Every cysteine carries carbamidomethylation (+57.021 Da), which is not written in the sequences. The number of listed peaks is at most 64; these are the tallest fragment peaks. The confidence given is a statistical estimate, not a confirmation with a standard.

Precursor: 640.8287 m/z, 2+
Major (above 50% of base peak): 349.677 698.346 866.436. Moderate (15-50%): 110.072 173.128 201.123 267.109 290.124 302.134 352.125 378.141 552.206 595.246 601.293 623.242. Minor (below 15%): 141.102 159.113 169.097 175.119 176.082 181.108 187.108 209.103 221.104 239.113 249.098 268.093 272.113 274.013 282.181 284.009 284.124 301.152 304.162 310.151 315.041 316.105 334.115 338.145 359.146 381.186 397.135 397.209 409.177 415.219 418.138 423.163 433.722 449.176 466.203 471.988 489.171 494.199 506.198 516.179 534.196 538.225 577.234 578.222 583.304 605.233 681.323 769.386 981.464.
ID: LSVDPAPPAEER [99%]
Modified residues: none | Elemental formula: C55H89N15O20 | Calculated mass: 1279.6408 Da | Protein match: Deoxyhypusine hydroxylase (DOHH, Q9BU89) | Observed mass: 1279.643 Da | Residues whose order the peaks leave open: L1-S2, P8-E10
Peak annotations:
m/z 141.102: internal-PA-28
m/z 159.113: internal-SV-28
m/z 169.097: internal-PA
m/z 173.128: a2
m/z 175.119: y1
m/z 187.108: internal-SV
m/z 201.123: b2
m/z 282.181: b3-18
m/z 284.124: internal-DPA
m/z 302.134: internal-SVD
m/z 304.162: y2
m/z 349.677: y6(2+)
m/z 397.209: b4-18
m/z 415.219: b4
m/z 433.722: y8(2+)
m/z 583.304: b6
m/z 601.293: y5
m/z 681.323: y6-17
m/z 698.346: y6
m/z 769.386: y7
m/z 866.436: y8
m/z 981.464: y9

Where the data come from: Taxonomy: Homo sapiens. The experiment used HCD for fragmentation.